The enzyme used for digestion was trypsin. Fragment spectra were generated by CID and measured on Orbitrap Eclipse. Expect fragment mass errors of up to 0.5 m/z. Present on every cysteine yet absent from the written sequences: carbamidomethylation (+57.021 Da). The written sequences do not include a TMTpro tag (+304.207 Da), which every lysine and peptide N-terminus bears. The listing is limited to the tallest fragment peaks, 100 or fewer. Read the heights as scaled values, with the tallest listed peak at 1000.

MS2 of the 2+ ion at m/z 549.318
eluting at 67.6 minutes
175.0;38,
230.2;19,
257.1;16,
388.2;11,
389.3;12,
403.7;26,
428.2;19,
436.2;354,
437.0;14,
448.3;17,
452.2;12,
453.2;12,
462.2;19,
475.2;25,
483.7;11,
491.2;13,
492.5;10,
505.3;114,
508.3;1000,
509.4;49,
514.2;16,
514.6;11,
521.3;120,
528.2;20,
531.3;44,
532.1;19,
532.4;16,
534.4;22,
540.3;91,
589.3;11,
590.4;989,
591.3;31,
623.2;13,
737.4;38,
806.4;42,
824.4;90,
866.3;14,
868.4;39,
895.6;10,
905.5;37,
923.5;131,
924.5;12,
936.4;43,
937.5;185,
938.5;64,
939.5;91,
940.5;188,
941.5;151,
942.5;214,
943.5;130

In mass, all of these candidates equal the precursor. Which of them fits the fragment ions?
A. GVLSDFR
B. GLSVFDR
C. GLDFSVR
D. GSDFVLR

Which one? C, GLDFSVR. Matched b and y ions stand at 3 for A, 5 for B, 8 for C and 3 for D.

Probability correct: 0.99
Annotated peaks: 508.3 = y(4); 590.4 = b(3); 923.5 = b(6); 540.3 = precursor-H2O²⁺; 824.4 = b(5); 509.4 = y(4) iso1; 806.4 = b(5)-H2O; 175.0 = y(1); 737.4 = b(4); 905.5 = b(6)-H2O; 591.3 = b(3) iso1; 475.2 = b(2); 924.5 = b(6) iso1